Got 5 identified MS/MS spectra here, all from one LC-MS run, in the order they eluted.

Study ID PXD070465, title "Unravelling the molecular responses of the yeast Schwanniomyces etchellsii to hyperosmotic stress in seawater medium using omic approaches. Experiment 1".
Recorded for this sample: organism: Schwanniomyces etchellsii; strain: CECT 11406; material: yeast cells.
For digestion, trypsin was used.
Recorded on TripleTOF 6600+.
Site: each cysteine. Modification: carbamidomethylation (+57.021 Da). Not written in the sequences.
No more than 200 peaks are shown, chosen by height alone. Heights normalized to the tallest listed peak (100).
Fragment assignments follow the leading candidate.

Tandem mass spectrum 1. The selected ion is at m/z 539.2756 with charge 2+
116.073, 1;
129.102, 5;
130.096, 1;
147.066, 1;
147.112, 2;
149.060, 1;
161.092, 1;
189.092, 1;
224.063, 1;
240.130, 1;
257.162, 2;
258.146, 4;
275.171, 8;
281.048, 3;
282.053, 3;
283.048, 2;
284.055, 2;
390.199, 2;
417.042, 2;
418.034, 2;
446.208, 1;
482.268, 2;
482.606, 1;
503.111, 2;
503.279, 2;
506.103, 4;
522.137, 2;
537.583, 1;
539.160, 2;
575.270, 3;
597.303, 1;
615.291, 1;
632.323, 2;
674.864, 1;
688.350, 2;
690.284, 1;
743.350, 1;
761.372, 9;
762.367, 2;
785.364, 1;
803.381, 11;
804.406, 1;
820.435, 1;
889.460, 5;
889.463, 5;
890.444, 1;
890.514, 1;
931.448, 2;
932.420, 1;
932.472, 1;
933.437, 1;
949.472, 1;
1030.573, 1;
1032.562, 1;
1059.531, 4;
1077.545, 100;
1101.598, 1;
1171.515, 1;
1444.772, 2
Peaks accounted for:
  129.10 y1-H2O
  147.11 y1
  161.09 a2
  257.16 y2-H2O
  258.15 y2-NH3
  275.17 y2
  390.20 y3
  503.28 y4
  575.27 b5
  615.29 y5-NH3
  632.32 y5
  688.35 b6
  743.35 y6-H2O
  761.37 y6
  785.36 b7-H2O
  803.38 b7
  889.46 y7
  931.45 b8
  1077.55 p
Peptide call: STKEELDQK
Estimated confidence: 0.99

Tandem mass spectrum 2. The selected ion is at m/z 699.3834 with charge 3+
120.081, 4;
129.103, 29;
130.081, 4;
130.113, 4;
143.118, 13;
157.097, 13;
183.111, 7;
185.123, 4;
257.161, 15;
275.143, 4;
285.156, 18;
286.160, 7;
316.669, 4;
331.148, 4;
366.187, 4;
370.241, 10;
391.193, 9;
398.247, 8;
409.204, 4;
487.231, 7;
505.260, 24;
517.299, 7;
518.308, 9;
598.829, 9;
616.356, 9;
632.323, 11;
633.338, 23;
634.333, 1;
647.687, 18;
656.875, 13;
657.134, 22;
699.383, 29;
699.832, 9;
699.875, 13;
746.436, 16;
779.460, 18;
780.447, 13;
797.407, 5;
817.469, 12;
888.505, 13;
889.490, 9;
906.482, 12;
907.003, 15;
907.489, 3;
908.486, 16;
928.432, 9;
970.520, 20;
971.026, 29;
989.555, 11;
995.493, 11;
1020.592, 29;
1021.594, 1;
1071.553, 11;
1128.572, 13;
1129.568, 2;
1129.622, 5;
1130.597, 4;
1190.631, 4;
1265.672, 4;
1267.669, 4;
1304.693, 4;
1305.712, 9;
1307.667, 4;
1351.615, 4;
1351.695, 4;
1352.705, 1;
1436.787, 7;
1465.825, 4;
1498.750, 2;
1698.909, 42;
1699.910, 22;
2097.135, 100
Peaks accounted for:
  129.10 a2
  157.10 b2
  257.16 a4
  285.16 b4
  286.16 b4 isotope
  370.24 a5
  398.25 b5
  505.26 y5
  699.38 p^3+
  746.44 y7
  817.47 y8
  888.51 y9
  906.48 y18^2+
  970.52 y20^2+
  971.03 y20^2+ isotope
  989.56 y10
  1190.63 b13-H2O
  1304.69 y13
  1698.91 y17
  1699.91 y17 isotope
Peptide call: GVGAIGSHIDSLTAALKPSSSK
Estimated confidence: 0.90

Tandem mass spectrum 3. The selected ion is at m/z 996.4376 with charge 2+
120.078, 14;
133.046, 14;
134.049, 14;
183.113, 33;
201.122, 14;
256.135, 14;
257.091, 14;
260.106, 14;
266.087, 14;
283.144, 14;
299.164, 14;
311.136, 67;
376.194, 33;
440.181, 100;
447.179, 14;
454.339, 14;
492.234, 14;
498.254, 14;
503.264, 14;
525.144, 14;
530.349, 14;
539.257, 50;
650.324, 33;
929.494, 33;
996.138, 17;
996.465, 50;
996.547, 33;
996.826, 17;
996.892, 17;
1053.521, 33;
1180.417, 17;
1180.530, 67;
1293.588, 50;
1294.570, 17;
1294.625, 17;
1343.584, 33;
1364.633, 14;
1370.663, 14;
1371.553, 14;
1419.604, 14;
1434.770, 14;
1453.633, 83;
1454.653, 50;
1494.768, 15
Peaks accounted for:
  120.08 Imm-F
  260.11 internal VC
  283.14 a2
  311.14 b2
  440.18 b3
  539.26 b4
  650.32 y6
  1180.53 y12
  1293.59 y13
  1453.63 y14
Peptide call: YFEVCIDGPSSSPYADGK
Estimated confidence: 0.90

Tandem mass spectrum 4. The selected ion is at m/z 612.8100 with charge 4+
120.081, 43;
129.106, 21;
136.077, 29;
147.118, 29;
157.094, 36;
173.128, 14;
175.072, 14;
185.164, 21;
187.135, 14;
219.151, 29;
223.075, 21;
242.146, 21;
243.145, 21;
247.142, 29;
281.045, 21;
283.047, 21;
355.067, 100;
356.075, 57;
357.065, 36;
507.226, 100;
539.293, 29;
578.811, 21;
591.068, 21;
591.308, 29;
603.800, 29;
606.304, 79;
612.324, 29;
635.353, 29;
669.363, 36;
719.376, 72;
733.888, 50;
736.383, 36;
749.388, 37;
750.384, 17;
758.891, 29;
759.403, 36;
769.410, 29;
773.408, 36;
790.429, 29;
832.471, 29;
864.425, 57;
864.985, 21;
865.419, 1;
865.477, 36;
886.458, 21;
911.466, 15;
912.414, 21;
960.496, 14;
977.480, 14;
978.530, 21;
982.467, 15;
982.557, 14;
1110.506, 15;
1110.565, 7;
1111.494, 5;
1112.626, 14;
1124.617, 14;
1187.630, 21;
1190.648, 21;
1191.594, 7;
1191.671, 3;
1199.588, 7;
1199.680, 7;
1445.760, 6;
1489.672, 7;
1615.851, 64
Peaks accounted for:
  120.08 Imm-F
  136.08 Imm-Y
  157.09 a2
  539.29 y9^2+
  606.30 y5-NH3
  669.36 y11^2+
  733.89 y12^2+
  790.43 y13^2+
  982.47 b9
  1111.49 b10
  1190.65 y10
Peptide call: SPEFHAEALEFLSNRPLYAEK
Estimated confidence: 0.90

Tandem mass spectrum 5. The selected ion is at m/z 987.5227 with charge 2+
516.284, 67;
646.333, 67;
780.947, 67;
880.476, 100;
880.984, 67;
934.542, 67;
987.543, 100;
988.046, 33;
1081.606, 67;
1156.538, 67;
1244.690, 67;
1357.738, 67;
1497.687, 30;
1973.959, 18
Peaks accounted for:
  516.28 internal PFSAI
  880.48 y15^2+
  880.98 y15^2+ isotope
  934.54 y8
  1081.61 y9
  1244.69 y10
  1357.74 y11
Peptide call: DVPFSAIYFPTYANLKK
Estimated confidence: 0.90